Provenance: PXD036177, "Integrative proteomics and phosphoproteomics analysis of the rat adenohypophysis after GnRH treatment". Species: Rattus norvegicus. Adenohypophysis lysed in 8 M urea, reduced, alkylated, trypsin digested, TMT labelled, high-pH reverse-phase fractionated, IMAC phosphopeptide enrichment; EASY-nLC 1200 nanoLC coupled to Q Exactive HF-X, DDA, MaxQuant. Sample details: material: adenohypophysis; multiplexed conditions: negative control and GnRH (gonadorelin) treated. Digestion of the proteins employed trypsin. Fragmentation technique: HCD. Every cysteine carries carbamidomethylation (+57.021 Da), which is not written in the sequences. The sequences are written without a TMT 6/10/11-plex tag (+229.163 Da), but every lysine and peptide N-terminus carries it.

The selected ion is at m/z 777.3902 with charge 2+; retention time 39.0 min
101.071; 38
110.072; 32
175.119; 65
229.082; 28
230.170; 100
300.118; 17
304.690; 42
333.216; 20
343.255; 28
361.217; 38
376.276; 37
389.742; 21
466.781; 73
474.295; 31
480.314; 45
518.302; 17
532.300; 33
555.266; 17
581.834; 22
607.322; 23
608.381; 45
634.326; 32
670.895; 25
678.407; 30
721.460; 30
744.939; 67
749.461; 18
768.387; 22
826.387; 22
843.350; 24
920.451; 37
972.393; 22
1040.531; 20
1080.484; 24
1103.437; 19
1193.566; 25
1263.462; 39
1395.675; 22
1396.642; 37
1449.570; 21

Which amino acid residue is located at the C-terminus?
Arginine (R)

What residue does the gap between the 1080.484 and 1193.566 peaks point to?
Gap: 113.082 | Match: leucine or isoleucine (L/I) | Residue mass: 113.084

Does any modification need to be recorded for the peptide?
No reportable modification.

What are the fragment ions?
y1: 175.119
y5: 607.322
y8: 920.451
y9: 1080.484
y10: 1193.566
b2: 474.295
b3: 634.326
a1: 333.216
prec-H2O++: 768.387
whole tag: 230.170

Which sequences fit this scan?
MLCPSESMLTR
Probability: 99%
Probably mixed in: IHQIGPGMVQQIQSVCMECQGHGER, charge 4, m/z 777.88; its peaks: b2 480.314, y5 555.266, b4 721.460, y7 843.350, y8 972.393, y9 1103.437, y10 1263.462, y12 1449.570